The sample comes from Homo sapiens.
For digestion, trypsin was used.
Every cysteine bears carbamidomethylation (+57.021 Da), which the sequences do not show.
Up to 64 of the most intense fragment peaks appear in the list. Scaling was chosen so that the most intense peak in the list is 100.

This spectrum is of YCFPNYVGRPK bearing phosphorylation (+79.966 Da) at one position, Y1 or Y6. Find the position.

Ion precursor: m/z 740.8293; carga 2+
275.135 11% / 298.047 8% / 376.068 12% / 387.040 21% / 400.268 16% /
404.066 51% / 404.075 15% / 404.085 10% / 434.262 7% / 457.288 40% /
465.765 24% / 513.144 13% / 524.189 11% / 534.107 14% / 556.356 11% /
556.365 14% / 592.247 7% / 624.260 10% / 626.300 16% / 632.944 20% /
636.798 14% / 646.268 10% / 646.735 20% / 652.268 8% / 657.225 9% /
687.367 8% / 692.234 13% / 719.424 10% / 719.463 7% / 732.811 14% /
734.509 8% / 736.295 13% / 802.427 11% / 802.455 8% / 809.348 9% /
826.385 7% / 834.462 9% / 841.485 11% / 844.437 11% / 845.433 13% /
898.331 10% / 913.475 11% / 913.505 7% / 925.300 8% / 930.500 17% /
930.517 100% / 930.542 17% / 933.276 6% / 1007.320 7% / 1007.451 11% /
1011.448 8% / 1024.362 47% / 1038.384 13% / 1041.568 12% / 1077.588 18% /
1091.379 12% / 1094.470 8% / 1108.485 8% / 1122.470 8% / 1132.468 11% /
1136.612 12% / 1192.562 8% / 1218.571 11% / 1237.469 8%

It sits on Y1: Y(ph)CFPNYVGRPK. Putting the modification on Y1 matches b2 at 404.066, y8^2 at 465.765 and y8 at 930.517; putting it on Y6 does not.

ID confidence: high, 99%
Interpreted peaks:
* 930.517 = y8
* 404.066 = b2
* 1024.362 = b7
* 457.288 = y4
* 465.765 = y8^2
* 1077.588 = y9
* 400.268 = y3
* 376.068 = a2
* 556.356 = y5
* 913.475 = y8-NH3
* 719.424 = y6
* 1237.469 = b9
* 925.300 = b6
* 1007.320 = b7-NH3